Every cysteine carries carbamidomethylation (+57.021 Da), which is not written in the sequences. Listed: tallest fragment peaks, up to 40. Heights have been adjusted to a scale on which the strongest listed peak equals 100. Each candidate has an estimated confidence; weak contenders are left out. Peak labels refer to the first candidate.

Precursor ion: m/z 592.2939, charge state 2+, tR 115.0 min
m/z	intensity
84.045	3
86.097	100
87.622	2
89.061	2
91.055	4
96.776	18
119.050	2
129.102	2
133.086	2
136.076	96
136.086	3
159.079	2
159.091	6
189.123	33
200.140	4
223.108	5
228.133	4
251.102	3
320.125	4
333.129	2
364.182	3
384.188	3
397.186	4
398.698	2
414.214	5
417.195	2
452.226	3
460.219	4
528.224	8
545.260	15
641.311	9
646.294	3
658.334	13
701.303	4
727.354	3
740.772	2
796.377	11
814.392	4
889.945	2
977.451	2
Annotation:
- y2, 189.12
- b2, 228.13
- b3, 414.21
- b4, 545.26
- b5, 658.33
- b3-17, 397.19
- b4-17, 528.22
- b5-17, 641.31
- b6-18, 727.35
- b7-18, 814.39
- b8-18, 977.45
- a2, 200.14
- internal SY-28, 223.11
- internal SY, 251.10
- internal VWM, 417.20
- immonium Q-17, 84.05
- immonium L/I, 86.10
- immonium Y, 136.08
- immonium W, 159.09
Best candidate: QVWMLSSYLG - 0.99
PTMs: none
Precursor error: -0.9 ppm
Matched intensity: 80%
Cleavages seen: 5 of 9

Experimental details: The study covers Escherichia coli and Bacillus subtilis subsp. subtilis 6051-HGW. The sample: strain: ATCC 6051; material: cells; medium: Bacillus minimal medium with glucose; treatment: glucose-2-13C labeling; dose: 0% 13C2 glucose (natural abundance). The proteins had been digested by trypsin. Recorded with HCD fragmentation (instrument: Q Exactive Plus).